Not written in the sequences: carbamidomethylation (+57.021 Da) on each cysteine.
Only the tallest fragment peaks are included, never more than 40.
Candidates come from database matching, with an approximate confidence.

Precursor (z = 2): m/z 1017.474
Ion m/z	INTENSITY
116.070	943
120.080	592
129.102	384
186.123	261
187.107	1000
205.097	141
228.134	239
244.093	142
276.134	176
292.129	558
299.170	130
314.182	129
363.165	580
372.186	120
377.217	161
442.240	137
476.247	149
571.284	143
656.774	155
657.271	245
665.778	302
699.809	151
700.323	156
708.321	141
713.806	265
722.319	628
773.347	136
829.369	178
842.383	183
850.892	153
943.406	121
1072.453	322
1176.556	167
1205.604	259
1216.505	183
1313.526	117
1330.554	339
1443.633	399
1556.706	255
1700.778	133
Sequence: GKQQEEENEGSNILSGFAP
Reliability: 99%
PTMs: none
Theoretical neutral mass: 2032.9338 Da
Share of listed intensity explained: 85%
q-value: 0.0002
Protein's organism: Glycine max
Measured neutral mass: 2032.933 Da
Termini: one end was not made by the enzyme
Residues the ladder does not order: G1-K2, G10-S11, S15-G16
Peak labels:
ion	m/z
y1	116.07
y2	187.11
b2	186.12
b3	314.18
b4	442.24
b5	571.28
b6	700.32
b7	829.37
b8	943.41
b9	1072.45
b11	1216.51
b12	1330.55
b12++	665.78
b13	1443.63
b13++	722.32
b14	1556.71
b16	1700.78
b16++	850.89
b12-NH3	1313.53
b12-H2O++	656.77
b12-NH3++	657.27
b13-NH3++	713.81
b16-NH3++	842.38
internal GF	205.10
internal NI	228.13
internal EN	244.09
internal GFA	276.13
internal SGF	292.13
internal SGFA	363.17
internal GSNI	372.19
immonium F	120.08

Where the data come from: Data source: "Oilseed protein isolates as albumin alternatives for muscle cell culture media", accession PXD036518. Sample conditions: organism: Glycine max; material: soybean protein isolate; extract: alkaline extraction, acid precipitation, soluble at pH 7.2, ultrafiltration 3 kDa. Digest: trypsin. Recorded with HCD fragmentation (instrument: Orbitrap Exploris 480).